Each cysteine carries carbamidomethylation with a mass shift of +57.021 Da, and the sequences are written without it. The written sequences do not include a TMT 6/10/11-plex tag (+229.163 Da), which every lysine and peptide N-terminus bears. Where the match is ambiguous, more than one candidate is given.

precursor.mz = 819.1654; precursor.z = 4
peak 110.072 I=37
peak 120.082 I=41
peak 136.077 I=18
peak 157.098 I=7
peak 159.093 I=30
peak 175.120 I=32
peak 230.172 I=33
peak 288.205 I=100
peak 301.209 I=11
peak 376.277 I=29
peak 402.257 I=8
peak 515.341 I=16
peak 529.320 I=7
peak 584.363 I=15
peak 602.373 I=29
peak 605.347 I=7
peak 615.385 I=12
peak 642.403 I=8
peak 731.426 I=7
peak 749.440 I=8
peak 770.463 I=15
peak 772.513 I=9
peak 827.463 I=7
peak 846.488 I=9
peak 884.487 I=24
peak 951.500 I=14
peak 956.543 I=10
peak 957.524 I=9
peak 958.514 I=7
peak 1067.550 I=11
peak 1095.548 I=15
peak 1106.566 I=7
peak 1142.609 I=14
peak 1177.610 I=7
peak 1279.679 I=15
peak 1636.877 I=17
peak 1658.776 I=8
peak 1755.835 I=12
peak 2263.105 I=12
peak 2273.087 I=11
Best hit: ATLSFSDGSPSVELPIYTGTVGPDVIDIR, carrying a calcium ion in place of two protons (+37.947 Da) at an undetermined site (prob. 90%)
Protein's organism: Cupriavidus necator
Annotated peaks:
mz,ion
120.08,immonium F
136.08,immonium Y
157.10,internal-VG
175.12,y1
230.17,whole tag
288.21,y2
301.21,b1
402.26,b2
515.34,b3
584.36,b4-H2O
602.37,b4
615.39,y5
731.43,b5-H2O
749.44,b5
827.46,y7
884.49,y8
951.50,b7
1095.55,b9
1658.78,b14
1755.84,b15
2273.09,b20-H2O

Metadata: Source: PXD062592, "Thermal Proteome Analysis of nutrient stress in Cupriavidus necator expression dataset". Organism: Cupriavidus necator H16. Sample details: strain: H16; material: cells. enzyme=trypsin. The spectra were recorded on Q Exactive. The software merged each recognised isotope cluster into one peak at charge 1.